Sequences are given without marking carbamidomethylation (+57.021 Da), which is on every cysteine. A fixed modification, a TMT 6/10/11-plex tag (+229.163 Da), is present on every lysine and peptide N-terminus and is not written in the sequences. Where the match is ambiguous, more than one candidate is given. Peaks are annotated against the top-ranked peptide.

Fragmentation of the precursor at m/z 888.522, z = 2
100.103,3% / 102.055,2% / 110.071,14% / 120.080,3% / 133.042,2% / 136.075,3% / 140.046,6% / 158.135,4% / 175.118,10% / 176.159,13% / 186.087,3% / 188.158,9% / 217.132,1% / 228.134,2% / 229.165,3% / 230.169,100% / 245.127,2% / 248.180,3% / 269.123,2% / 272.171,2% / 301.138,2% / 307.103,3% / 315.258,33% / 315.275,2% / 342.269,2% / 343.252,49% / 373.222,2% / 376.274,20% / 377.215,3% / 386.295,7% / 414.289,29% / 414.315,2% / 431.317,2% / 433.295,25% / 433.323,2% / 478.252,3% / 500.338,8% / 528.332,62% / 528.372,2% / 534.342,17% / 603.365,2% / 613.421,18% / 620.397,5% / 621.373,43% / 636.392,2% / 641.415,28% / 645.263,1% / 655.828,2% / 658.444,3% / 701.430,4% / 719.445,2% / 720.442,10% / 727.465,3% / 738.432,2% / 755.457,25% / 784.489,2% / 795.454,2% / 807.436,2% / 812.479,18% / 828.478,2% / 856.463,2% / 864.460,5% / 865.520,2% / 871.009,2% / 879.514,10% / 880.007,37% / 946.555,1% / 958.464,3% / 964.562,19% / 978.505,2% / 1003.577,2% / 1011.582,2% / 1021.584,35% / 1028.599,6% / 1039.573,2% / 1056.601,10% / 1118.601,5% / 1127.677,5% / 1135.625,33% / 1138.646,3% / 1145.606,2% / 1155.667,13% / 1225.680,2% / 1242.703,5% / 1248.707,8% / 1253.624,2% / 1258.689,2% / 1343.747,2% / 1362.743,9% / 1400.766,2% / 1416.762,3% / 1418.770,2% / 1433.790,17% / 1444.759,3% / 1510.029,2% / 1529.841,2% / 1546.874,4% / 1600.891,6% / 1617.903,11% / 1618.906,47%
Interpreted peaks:
376.274,y1
433.295,y2
534.342,y3
621.373,y4
720.442,y5
964.562,y7
1021.584,y8
1135.625,y9
1248.707,y10
1362.743,y11
1433.790,y12
343.252,b1
414.289,b2
528.332,b3
641.415,b4
755.457,b5
812.479,b6
1056.601,b8
1155.667,b9
1242.703,b10
1343.747,b11
1400.766,b12
603.365,y4-H2O
946.555,y7-H2O
1003.577,y8-H2O
1118.601,y9-NH3
1416.762,y12-NH3
738.432,b5-NH3
795.454,b6-NH3
1039.573,b8-NH3
1138.646,b9-NH3
1225.680,b10-NH3
315.258,a1
386.295,a2
500.338,a3
613.421,a4
727.465,a5
784.489,a6
1028.599,a8
1127.677,a9
879.514,p-H2O(2+)
880.007,p-NH3(2+)
186.087,internal AN
217.132,internal PF-CO
228.134,internal NI
245.127,internal PF
269.123,internal NGP
120.080,imm F
230.169,intact tag
Possible identities:
1. IANINGPFVSTGK [secure]
Modified residues: only the fixed ones | Chemical formula: C75[13C]8H136N18[15N]2O22 | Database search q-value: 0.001 | Source protein: Prolyl 4-hydroxylase alpha subunit Fe(2+) 2OG dioxygenase domain-containing protein (NEMVEDRAFT_v1g240746, A7RUA0) | Residues: 267-279 | Order not fixed by the main ion series: P7-F8

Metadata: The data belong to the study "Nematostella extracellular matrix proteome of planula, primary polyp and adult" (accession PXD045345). This sample is of Nematostella vectensis origin. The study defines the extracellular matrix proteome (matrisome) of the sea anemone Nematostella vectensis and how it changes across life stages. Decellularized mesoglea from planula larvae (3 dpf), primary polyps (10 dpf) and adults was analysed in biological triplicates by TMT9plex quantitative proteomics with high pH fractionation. Recorded for this sample: material: decellularized mesoglea (extracellular matrix). Proteolysis: trypsin. The mass spectrometer was Q Exactive.